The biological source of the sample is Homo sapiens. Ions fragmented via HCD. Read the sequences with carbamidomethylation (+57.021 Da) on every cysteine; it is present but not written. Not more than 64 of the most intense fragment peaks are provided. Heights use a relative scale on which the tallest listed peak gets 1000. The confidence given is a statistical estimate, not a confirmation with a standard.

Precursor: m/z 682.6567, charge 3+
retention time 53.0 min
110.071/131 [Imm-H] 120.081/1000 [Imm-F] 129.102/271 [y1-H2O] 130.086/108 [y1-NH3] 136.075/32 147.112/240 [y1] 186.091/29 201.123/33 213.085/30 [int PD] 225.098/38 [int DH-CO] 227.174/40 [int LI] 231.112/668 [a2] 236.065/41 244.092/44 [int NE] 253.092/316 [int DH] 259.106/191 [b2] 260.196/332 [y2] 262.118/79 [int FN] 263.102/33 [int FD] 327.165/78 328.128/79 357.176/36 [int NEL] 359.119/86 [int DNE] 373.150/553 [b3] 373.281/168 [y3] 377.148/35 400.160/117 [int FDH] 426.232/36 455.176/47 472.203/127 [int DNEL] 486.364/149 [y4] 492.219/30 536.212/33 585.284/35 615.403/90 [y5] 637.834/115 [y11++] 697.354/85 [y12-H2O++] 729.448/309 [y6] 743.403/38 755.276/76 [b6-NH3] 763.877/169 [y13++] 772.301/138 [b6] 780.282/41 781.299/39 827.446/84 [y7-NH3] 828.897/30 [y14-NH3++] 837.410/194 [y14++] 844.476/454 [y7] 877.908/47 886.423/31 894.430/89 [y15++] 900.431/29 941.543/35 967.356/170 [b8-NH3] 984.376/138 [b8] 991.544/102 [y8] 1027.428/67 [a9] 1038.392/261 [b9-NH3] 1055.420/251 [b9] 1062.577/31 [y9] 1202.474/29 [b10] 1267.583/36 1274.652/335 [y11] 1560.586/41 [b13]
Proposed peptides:
#1 (-17.03)-QFNFDHPDAFDNELILK	99%
Precursor error: -2.3 ppm | Matched intensity: 91% | Bond coverage: 13 of 16 | Species: Homo sapiens | Measured neutral mass: 2044.948 Da | Stretches of unproven order: Q1-F2, D5-H6, P7-D8